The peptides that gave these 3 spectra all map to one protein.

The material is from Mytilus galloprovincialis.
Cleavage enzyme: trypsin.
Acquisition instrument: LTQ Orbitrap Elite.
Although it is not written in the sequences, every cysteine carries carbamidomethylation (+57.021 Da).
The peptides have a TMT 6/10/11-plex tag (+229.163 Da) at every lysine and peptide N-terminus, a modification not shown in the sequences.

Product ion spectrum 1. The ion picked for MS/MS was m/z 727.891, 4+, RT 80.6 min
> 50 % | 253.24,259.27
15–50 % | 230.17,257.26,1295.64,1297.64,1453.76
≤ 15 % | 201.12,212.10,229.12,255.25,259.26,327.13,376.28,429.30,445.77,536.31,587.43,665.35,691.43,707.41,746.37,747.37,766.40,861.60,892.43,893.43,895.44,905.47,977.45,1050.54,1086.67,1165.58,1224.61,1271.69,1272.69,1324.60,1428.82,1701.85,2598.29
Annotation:
- 376.28: y1 +K
- 536.31: y2 +C
- 665.35: y3 +E
- 766.40: y4 +T
- 1050.54: y6 +QR
- 1165.58: y7 +D
- 587.43: b1 +K
- 1086.67: b6
- 1428.82: b9 +IND
- 905.47: y5-NH3
- 230.17: intact tag
Likeliest peptide: KVQTGNINDLSDDQRTECK (99%)

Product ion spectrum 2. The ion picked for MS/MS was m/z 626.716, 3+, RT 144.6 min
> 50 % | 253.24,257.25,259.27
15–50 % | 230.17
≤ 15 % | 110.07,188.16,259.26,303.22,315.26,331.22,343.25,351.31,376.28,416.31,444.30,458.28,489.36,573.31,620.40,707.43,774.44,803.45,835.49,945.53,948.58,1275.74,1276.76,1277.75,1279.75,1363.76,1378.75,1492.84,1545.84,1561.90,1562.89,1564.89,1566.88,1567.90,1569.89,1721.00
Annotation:
- 376.28: y1 +K
- 489.36: y2 +L
- 620.40: y3 +M
- 707.43: y4 +S
- 835.49: y5 +Q
- 948.58: y6 +I
- 343.25: b1 +I
- 458.28: b2 +D
- 573.31: b3 +D
- 315.26: a1
- 230.17: intact tag
Likeliest peptide: IDDKIQSMLK (99%)

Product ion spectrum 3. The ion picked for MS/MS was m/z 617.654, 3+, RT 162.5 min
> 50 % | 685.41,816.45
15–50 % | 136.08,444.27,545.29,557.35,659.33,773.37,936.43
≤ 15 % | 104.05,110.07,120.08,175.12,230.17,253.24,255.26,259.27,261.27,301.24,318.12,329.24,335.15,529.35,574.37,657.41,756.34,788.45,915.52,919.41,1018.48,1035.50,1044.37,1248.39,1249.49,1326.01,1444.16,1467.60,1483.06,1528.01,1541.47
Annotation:
- 175.12: y1 +R
- 335.15: y2 +C
- 545.29: y4 +PL
- 659.33: y5 +N
- 773.37: y6 +N
- 936.43: y7 +Y
- 1035.50: y8 +V
- 329.24: b1 +V
- 444.27: b2 +D
- 557.35: b3 +L
- 685.41: b4 +Q
- 816.45: b5 +M
- 915.52: b6 +V
- 318.12: y2-NH3
- 756.34: y6-NH3
- 919.41: y7-NH3
- 1018.48: y8-NH3
- 301.24: a1
- 529.35: a3
- 657.41: a4
- 788.45: a5
- 104.05: Imm-M
- 136.08: Imm-Y
- 230.17: intact tag
Likeliest peptide: VDLQMVYNNPLCR (99%)

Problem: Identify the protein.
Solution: phenylalanine--tRNA ligase (MGAL_10B027960, A0A8B6EBF2).

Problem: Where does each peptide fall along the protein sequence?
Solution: IDDKIQSMLK (126-135), KVQTGNINDLSDDQRTECK (136-154), VDLQMVYNNPLCR (478-490).

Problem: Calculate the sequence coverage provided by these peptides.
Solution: 42/496 residues (8%).